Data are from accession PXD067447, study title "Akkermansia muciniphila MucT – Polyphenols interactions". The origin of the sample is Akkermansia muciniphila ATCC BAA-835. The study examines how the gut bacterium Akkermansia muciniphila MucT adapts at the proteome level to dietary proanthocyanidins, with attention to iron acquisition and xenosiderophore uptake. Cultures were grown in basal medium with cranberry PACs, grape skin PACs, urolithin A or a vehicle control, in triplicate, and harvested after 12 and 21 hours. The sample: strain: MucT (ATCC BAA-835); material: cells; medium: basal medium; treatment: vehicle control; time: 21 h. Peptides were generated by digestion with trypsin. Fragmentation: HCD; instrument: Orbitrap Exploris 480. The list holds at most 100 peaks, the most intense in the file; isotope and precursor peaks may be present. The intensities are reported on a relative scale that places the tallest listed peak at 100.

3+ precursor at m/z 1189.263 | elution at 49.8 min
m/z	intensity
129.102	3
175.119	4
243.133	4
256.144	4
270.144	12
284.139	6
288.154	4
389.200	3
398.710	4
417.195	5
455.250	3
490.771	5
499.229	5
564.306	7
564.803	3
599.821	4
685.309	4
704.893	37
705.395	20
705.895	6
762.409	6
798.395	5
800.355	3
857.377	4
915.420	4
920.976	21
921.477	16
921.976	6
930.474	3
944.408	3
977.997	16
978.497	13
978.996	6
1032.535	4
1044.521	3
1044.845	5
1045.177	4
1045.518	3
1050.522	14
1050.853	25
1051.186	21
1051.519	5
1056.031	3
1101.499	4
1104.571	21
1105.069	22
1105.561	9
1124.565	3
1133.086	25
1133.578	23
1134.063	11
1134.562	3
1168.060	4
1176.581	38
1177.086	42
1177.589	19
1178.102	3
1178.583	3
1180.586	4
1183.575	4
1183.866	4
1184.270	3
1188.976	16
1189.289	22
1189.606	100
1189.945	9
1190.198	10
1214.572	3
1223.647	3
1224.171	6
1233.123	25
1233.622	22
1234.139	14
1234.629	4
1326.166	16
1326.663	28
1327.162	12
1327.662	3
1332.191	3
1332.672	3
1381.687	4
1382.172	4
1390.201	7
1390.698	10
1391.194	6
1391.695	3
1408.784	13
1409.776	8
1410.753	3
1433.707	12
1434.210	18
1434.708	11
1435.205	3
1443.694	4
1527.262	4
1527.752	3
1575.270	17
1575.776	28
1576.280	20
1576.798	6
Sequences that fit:
1. SSLEPWSQWLSGPGVNPGYDPLAFAIQEAHRR (prob. 0.99)
PTMs: none; Elemental formula: C162H237N45O47; Theoretical neutral mass: 3564.7538 Da; Share of listed intensity explained: 67%; Backbone bonds with an ion: 20 of 31; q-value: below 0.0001; Source protein: Fibronectin type-III domain-containing protein (Amuc_1593, B2ULM6); Location: 95-126; Taxon: Akkermansia muciniphila
Interpreted peaks:
175.119	y1
243.133	int. LE
256.144	int. PW-CO
270.144	b3-H2O
284.139	int. PW
288.154	b3
389.200	a4
398.710	y6^2+
417.195	b4
455.250	y7^2+
490.771	y8^2+
499.229	int. PWSQ
564.306	y9^2+
564.803	y9^2+ isotope
599.821	y10^2+
685.309	int. PWSQW
704.893	y12^2+
705.395	y12^2+ isotope
705.895	y12^2+ 2nd isotope
762.409	y13^2+
915.420	b8
920.976	y16^2+
921.477	y16^2+ isotope
921.976	y16^2+ 2nd isotope
977.997	y17^2+
978.497	y17^2+ isotope
978.996	y17^2+ 2nd isotope
1056.031	y19^2+
1101.499	b9
1104.571	y20^2+
1105.069	y20^2+ isotope
1105.561	y20^2+ 2nd isotope
1124.565	y21-NH3^2+
1133.086	y21^2+
1133.578	y21^2+ isotope
1168.060	y22-NH3^2+
1176.581	y22^2+
1177.086	y22^2+ isotope
1177.589	y22^2+ 2nd isotope
1183.575	parent-NH3^3+
1214.572	b10
1233.123	y23^2+
1233.622	y23^2+ isotope
1326.166	y24^2+
1326.663	y24^2+ isotope
1327.162	y24^2+ 2nd isotope
1327.662	y24^2+ 3rd isotope
1381.687	y25-NH3^2+
1390.201	y25^2+
1390.698	y25^2+ isotope
1391.194	y25^2+ 2nd isotope
1391.695	y25^2+ 3rd isotope
1408.784	y12
1409.776	y12 isotope
1433.707	y26^2+
1434.210	y26^2+ isotope
1434.708	y26^2+ 2nd isotope
1435.205	y26^2+ 3rd isotope
1575.270	y28^2+
1575.776	y28^2+ isotope
1576.280	y28^2+ 2nd isotope